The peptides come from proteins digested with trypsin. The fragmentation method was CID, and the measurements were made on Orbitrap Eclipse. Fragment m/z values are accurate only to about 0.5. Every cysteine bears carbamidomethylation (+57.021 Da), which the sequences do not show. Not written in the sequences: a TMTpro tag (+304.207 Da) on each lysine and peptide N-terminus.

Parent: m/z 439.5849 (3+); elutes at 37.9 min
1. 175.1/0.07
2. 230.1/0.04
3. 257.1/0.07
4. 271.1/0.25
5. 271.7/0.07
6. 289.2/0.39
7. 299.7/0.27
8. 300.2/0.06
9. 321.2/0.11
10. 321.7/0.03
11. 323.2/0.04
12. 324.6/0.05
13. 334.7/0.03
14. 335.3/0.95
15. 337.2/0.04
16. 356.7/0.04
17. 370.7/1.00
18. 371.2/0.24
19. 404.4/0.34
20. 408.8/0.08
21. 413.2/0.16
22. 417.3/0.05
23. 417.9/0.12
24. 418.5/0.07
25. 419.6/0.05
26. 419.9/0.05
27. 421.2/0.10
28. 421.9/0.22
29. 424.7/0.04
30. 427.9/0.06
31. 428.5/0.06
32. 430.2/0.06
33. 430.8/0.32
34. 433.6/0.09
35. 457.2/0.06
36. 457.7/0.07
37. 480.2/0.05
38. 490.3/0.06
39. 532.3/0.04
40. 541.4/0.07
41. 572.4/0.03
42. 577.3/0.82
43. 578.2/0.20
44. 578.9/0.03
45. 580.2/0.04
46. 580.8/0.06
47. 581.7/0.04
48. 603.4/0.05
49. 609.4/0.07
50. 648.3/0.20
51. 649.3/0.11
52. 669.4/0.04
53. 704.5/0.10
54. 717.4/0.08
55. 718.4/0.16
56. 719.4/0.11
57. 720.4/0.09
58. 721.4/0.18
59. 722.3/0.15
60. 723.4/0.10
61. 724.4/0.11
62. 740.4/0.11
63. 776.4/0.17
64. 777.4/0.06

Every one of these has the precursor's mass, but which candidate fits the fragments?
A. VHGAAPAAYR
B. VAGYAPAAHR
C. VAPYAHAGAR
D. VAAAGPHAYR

Answer: A

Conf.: 0.99
Matched peaks: y1 175.1, b2^2 271.1, y5^2 289.2, b3^2 299.7, y2-NH3 321.2, b4^2 335.3, b5^2 370.7, b1 404.4, prec-H2O^3 433.6, y9^2 457.2, y4 480.2, b8^2 490.3, b2 541.4, y5 577.3, y5 M+1 578.2, y6 648.3, y6 M+1 649.3, b4 669.4, b5 740.4, y8 776.4, y8 M+1 777.4